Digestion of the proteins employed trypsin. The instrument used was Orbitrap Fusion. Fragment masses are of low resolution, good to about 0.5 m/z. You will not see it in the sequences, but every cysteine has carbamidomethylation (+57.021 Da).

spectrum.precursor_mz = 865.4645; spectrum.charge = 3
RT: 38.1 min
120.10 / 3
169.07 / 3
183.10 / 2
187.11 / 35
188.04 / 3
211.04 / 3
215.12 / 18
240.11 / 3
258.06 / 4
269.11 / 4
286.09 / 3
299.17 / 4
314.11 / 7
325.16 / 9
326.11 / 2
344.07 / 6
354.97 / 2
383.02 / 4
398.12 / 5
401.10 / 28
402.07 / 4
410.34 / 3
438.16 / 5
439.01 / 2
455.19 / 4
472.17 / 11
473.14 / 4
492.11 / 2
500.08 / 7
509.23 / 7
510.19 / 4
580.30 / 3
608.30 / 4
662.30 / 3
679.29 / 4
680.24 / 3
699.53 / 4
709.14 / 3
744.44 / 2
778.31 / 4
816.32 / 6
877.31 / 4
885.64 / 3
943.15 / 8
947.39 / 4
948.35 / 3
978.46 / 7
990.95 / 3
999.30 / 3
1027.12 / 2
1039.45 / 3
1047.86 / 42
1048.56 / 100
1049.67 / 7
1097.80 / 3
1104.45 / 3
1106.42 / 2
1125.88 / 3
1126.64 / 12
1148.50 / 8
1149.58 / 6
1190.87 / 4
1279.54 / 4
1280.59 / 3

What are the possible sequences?
DVEGVPLNLAVAHMGITVFQNITR
Match confidence: almost certain, 99%

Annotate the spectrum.
mz,ion
120.10,imm F
187.11,a_2
215.12,b_2
258.06,y_2-18
344.07,b_3
401.10,b_4
402.07,b_4+i
472.17,a_5
500.08,b_5
744.44,y_13^2
778.31,y_6
943.15,y_17^2
978.46,y_8
1048.56,y_19^2
1148.50,y_10
1149.58,y_10+i
1279.54,y_11
1280.59,y_11+i

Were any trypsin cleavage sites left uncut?
None were missed.

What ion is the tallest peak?
The annotation at m/z 1048.56 is y_19^2, which stands for the last 19 residues (PLNLAVAHMGITVFQNITR), charge 2+.

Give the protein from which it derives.
Moesin/ezrin/radixin homolog 1 (Cdep, A8JQT5, Drosophila melanogaster), residues 268 to 291.

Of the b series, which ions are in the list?
b2, b3, b4 and b5.